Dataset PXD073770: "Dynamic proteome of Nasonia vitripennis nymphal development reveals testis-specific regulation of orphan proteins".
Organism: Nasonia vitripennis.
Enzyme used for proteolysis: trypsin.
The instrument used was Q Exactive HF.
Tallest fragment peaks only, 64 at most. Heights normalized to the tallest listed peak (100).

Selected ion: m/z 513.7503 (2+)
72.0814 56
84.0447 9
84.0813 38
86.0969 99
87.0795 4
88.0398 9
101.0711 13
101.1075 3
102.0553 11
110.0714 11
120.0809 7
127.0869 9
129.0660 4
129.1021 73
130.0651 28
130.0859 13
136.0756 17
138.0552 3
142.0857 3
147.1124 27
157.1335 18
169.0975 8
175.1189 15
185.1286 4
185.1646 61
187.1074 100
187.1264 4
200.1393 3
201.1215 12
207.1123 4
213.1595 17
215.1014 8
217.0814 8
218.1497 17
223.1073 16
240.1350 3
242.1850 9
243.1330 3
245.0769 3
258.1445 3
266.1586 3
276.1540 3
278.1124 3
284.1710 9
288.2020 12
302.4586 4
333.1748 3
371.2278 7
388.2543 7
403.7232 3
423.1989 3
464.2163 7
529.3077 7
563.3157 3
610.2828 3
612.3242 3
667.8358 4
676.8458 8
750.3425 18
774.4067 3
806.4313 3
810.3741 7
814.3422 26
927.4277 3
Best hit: VLGM(ox)NYDAK
ID confidence: 99%
Runners-up: none
Modifications: oxidation on M4 | Chemical formula: C44H71N11O15S | Calculated mass: 1025.4852 Da | Mass error: +0.8 ppm | Cleavages seen: 6 of 8 | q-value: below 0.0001 | Protein's organism: Nasonia vitripennis | Observed mass: 1025.486 Da
Assigned peaks: 147.1124 [y1] | 218.1497 [y2] | 333.1748 [y3] | 610.2828 [y5] | 814.3422 [y7] | 927.4277 [y8] | 464.2163 [y8++] | 213.1595 [b2] | 129.1021 [y1-H2O] | 130.0859 [y1-NH3] | 200.1393 [y2-H2O] | 201.1215 [y2-NH3] | 750.3425 [y7-CH4SO] | 185.1646 [a2] | 242.1850 [a3] | 278.1124 [int NY] | 72.0814 [imm. V] | 84.0813 [imm. K-NH3] | 86.0969 [imm. L/I] | 88.0398 [imm. D] | 101.1075 [imm. K] | 136.0756 [imm. Y]